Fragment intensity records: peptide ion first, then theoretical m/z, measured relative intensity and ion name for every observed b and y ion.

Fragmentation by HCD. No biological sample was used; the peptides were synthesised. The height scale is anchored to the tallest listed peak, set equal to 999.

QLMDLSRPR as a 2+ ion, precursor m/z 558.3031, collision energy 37
175.119 997 y1
242.150 287 b2
272.172 543 y2
314.698 999 y5 2+
372.212 55 y6 2+
428.273 63 y3
437.732 267 y7 2+
494.274 151 y8 2+
515.305 135 y4
628.389 426 y5
743.416 192 y6
844.435 66 b7
874.456 394 y7
941.487 105 b8
987.540 79 y8

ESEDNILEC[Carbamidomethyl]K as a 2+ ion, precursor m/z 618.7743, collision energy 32
147.113 155 y1
217.082 123 b2
307.143 999 y2
346.124 11 b3
436.186 471 y3
461.151 17 b4
510.737 2 y8 2+
549.270 977 y4
554.253 5 y9 2+
575.194 19 b5
662.354 252 y5
688.278 17 b6
776.397 176 y6
801.362 9 b7
891.424 243 y7
1020.467 128 y8
1107.499 46 y9

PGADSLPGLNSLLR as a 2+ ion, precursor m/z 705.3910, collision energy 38
155.081 178 b2
175.119 88 y1
226.119 156 b3
288.203 17 y2
341.146 319 b4
401.287 11 y3
428.178 81 b5
435.264 31 y8 2+
488.319 26 y4
541.262 19 b6
602.362 35 y5
715.446 16 y6
772.468 73 y7
869.520 999 y8
982.604 70 y9
1069.636 107 y10
1184.663 53 y11
1255.700 32 y12
1312.722 80 y13

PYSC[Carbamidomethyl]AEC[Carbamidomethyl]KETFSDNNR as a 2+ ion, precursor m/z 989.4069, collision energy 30
261.123 110 b2
348.155 154 b3
403.205 499 y3
605.264 132 y5
708.266 123 b6
752.332 115 y6
815.833 107 y13 2+
853.380 464 y7
859.349 999 y14 2+
940.881 401 y15 2+
982.422 389 y8
1110.517 283 y9
1125.434 94 b9
1470.628 108 y12